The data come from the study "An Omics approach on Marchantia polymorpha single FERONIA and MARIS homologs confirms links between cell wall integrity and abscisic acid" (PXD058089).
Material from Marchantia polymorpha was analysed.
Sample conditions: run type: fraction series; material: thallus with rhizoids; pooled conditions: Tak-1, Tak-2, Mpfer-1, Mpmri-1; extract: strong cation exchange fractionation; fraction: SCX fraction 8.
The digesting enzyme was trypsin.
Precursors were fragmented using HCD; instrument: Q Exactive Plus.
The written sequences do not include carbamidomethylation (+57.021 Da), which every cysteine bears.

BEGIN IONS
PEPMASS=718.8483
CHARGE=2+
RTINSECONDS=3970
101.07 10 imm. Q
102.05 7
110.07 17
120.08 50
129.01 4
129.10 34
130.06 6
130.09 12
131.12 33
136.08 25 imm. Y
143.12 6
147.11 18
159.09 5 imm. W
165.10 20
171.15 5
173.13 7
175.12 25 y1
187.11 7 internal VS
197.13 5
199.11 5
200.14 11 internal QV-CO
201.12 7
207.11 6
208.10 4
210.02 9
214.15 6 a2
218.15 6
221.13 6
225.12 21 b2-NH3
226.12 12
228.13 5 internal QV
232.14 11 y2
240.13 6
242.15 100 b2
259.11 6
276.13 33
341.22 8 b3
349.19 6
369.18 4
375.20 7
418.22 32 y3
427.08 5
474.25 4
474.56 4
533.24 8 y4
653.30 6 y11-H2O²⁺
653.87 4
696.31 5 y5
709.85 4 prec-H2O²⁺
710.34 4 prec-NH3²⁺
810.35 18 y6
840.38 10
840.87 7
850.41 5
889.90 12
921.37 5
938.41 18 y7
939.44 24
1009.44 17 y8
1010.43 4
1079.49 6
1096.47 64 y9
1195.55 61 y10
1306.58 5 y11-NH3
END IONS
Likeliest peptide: LQVSAQNYDWGR (very strong)
PTMs: none | Elemental formula: C63H93N19O20 | Theoretical neutral mass: 1435.6844 Da | Bond coverage: 10 of 11 | Protein: mannose-6-phosphate isomerase (MARPO_0082s0088, A0A2R6WKB4) | Location: 4-15 | Observed mass: 1435.682 Da